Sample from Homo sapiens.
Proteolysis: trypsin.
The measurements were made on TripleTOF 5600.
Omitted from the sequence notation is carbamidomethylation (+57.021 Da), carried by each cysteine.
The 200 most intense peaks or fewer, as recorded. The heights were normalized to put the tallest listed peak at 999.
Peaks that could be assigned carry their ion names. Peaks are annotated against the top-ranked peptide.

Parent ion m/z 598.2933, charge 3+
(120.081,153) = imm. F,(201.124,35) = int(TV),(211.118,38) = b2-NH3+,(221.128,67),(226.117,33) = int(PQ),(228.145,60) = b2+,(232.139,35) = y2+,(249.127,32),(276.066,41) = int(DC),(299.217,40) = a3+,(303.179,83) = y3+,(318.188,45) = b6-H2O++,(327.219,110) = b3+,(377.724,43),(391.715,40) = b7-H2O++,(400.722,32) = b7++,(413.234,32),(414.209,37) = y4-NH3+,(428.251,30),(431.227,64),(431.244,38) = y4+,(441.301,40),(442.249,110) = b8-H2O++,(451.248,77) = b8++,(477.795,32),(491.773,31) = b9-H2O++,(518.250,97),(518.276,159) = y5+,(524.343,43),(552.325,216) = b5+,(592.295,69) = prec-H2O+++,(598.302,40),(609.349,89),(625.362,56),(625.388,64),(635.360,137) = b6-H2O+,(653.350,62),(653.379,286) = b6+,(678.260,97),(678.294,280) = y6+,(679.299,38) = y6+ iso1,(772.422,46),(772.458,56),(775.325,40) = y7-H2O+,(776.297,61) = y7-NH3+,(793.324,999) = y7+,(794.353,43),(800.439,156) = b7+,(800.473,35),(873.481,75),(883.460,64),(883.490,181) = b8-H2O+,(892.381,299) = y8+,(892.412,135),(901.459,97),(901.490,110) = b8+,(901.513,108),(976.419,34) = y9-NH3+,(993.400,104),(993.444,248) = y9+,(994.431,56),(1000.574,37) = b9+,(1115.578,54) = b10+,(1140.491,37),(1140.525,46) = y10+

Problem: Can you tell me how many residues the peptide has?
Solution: The peptide is 16 residues long.

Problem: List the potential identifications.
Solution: ARVPQTFTVDCSQAGR, 99%